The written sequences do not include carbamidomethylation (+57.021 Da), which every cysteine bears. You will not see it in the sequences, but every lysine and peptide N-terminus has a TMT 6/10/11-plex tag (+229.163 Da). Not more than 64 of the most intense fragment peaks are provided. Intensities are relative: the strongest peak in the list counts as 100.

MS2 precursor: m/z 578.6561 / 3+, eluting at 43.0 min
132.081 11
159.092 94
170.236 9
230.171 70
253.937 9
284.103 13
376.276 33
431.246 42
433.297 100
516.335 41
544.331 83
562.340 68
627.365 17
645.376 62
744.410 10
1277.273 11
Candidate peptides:
- GSGLTWNNLEGK, 99%
Modifications: only the fixed ones | Theoretical neutral mass: 1732.9514 Da | Matched intensity: 91% | Backbone bonds with an ion: 6 of 11 | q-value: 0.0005 | Taxon: Danio rerio | Measured neutral mass: 1732.946 Da
Fragment annotation: 159.092: immonium W, 230.171: intact tag, 376.276: y1, 431.246: b3, 433.297: y2, 516.335: a4, 544.331: b4, 562.340: y3, 627.365: b5-H2O, 645.376: b5

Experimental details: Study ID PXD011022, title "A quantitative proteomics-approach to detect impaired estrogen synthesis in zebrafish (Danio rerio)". Species of origin: Danio rerio. Tissue homogenized in urea/thiourea/CHAPS/TEAB; TCEP reduction, iodoacetamide alkylation, overnight trypsin digestion; TMT-6plex labelling and pooling; nanoLC gradient 5–95% acetonitrile, data-dependent acquisition on Q Exactive. Sample details: material: testis; time: 21 days exposure. Protease: trypsin. Instrument | Q Exactive.